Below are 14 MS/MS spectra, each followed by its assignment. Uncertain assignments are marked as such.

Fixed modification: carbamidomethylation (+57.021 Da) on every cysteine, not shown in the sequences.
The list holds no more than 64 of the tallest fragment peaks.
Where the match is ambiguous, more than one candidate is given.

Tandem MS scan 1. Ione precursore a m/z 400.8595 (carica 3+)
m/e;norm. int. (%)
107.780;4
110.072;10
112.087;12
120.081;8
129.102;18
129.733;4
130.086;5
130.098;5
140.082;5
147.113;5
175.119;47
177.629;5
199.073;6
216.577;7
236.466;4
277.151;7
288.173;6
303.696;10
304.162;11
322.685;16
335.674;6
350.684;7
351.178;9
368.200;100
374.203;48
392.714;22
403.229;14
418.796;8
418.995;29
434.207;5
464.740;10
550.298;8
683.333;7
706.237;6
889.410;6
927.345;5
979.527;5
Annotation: no assignments
Candidates, best first: none found

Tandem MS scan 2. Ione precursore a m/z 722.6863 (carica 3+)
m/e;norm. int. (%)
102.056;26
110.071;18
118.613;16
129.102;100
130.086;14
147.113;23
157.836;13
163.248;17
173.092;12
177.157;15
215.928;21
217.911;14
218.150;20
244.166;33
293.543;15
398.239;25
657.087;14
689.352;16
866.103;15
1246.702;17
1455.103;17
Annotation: no assignments
Candidates, best first: no peptide assigned

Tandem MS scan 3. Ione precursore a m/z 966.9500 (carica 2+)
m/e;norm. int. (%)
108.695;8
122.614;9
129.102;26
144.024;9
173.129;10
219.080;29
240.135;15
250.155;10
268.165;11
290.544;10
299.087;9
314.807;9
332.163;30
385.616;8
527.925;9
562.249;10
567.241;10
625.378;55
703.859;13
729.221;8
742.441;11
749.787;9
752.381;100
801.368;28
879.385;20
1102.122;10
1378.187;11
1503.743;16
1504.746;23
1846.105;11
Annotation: no assignments
Candidates, best first: no reliable match

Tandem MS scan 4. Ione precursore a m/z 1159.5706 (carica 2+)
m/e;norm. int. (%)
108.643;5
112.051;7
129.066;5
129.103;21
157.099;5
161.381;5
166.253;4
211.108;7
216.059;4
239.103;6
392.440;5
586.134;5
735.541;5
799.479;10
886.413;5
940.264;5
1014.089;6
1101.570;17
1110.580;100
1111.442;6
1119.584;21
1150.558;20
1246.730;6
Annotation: no assignments
Candidates, best first: not identified

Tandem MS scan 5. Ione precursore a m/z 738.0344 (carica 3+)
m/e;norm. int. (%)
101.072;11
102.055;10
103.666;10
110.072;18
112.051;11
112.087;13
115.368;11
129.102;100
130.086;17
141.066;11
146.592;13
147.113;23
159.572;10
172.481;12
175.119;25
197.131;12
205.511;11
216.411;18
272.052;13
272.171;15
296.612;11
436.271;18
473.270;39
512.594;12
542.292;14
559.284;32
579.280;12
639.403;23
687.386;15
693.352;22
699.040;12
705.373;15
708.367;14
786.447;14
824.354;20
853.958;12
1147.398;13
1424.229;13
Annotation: no assignments
Candidates, best first: no confident match

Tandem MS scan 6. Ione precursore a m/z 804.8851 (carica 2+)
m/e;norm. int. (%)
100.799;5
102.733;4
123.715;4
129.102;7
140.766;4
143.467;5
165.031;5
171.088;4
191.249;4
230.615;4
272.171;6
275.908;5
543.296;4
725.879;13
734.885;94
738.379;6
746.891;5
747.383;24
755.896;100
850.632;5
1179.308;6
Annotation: no assignments
Candidates, best first: no peptide assigned

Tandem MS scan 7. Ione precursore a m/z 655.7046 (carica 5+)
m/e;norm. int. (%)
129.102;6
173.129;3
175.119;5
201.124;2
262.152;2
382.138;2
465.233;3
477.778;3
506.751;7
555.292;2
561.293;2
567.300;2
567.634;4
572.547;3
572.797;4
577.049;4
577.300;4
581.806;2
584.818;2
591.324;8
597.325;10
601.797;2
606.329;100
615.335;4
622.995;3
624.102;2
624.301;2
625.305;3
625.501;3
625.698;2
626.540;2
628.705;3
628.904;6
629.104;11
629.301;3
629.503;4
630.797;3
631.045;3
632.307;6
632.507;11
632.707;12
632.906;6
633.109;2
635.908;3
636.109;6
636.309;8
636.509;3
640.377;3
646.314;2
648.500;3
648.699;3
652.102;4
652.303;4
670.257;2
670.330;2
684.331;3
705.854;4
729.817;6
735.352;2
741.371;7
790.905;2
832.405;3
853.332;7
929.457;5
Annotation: no assignments
Candidates, best first: unassigned

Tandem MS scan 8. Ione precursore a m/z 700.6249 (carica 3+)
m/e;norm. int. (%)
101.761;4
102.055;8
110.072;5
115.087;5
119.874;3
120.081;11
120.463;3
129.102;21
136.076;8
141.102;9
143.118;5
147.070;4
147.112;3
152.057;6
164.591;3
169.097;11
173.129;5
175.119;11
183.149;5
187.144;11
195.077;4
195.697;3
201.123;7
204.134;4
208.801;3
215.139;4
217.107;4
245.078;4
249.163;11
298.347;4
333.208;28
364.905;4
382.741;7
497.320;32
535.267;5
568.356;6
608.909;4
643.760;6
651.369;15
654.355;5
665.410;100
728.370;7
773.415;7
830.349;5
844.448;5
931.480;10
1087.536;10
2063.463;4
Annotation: no assignments
Candidates, best first: unknown

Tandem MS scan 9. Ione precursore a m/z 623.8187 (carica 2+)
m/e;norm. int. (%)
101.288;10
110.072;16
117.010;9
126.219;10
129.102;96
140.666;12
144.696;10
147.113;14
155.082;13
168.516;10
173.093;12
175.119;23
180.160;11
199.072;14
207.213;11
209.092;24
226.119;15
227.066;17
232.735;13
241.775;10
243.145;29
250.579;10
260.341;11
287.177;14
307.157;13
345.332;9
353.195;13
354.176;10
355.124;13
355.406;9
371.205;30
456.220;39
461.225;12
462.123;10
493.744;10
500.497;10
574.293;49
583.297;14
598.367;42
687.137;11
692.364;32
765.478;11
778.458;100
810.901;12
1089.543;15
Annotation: no assignments
Candidates, best first: no reliable match

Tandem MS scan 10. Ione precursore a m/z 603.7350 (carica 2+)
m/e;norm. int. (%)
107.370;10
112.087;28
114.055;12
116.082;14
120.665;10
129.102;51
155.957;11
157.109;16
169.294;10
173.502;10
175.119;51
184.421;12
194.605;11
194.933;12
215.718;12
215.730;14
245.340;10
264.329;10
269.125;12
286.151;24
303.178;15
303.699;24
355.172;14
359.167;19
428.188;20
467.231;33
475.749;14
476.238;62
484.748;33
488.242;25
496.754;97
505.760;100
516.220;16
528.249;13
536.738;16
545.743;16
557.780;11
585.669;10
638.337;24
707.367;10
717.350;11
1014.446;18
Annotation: no assignments
Candidates, best first: unidentified

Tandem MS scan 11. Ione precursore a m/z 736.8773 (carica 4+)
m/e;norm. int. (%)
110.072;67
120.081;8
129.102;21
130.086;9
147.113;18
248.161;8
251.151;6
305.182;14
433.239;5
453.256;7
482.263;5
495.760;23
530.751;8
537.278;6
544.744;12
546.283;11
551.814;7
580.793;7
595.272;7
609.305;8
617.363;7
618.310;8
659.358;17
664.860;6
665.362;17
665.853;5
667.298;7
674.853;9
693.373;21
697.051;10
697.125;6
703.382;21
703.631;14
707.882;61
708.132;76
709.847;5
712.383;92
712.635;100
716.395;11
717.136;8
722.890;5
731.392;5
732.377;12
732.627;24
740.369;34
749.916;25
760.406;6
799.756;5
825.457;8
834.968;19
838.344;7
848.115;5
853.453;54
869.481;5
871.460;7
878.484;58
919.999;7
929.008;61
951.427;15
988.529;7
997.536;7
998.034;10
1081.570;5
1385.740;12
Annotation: 147.113 -> y1 | 248.161 -> y2 | 305.182 -> y3 | 433.239 -> y4 | 617.363 -> y6 | 551.814 -> y10(2+) | 664.860 -> y12(2+) | 1385.740 -> y13 | 693.373 -> y13(2+) | 749.916 -> y14(2+) | 834.968 -> y16(2+) | 878.484 -> y17(2+) | 929.008 -> y18(2+) | 997.536 -> y19(2+) | 665.362 -> y19(3+) | 838.344 -> b7 | 951.427 -> b8 | 544.744 -> b9(2+) | 595.272 -> b10(2+) | 667.298 -> b12(2+) | 129.102 -> y1-H2O | 130.086 -> y1-NH3 | 871.460 -> y8-NH3 | 869.481 -> y17-H2O(2+) | 919.999 -> y18-H2O(2+) | 988.529 -> y19-H2O(2+) | 453.256 -> b4-H3PO4 | 740.369 -> b7-H3PO4 | 853.453 -> b8-H3PO4 | 495.760 -> b9-H3PO4(2+) | 546.283 -> b10-H3PO4(2+) | 618.310 -> b12-H3PO4(2+) | 674.853 -> b13-H3PO4(2+) | 731.392 -> b14-H3PO4(2+) | 712.383 -> p-H3PO4(4+) | 732.627 -> p-NH3(4+) | 251.151 -> int. LH | 110.072 -> imm(H) | 712.635 -> p-H3PO4(4+) iso1 | 998.034 -> y19(2+) iso1
Candidates, best first:
1. RQVS(ph)ASELHTSGILGPETLRDLAQGTK, probability 0.75
2. RQVSAS(ph)ELHTSGILGPETLRDLAQGTK, probability 0.25
Source protein: Epiplakin (EPPK1, P58107) | Species: Homo sapiens

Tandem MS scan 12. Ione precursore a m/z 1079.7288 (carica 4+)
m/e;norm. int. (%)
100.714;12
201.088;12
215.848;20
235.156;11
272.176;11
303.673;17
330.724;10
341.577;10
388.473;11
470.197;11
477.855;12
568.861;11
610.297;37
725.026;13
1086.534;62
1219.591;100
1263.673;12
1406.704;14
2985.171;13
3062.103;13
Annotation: no assignments
Candidates, best first: no reliable match

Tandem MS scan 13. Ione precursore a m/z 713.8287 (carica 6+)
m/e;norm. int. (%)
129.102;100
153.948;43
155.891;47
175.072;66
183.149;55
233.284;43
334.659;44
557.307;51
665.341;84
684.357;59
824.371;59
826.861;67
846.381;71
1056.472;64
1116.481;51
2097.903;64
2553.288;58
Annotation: no assignments
Candidates, best first: unknown

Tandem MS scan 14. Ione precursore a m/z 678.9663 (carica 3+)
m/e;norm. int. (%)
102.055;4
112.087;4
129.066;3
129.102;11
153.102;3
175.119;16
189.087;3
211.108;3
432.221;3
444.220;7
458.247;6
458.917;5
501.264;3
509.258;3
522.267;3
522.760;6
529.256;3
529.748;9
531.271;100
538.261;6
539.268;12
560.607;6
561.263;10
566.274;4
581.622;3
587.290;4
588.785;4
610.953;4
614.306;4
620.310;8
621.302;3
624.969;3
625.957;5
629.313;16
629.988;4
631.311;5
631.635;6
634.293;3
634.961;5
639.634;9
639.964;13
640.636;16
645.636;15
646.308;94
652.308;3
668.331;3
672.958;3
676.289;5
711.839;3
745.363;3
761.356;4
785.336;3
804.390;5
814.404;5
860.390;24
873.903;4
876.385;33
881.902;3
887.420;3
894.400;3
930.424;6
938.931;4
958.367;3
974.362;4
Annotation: no assignments
Candidates, best first: unknown

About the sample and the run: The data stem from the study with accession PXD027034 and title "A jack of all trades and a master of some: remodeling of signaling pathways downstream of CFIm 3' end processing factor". The sample comes from Homo sapiens. Mass spectrometer used: Q Exactive HF.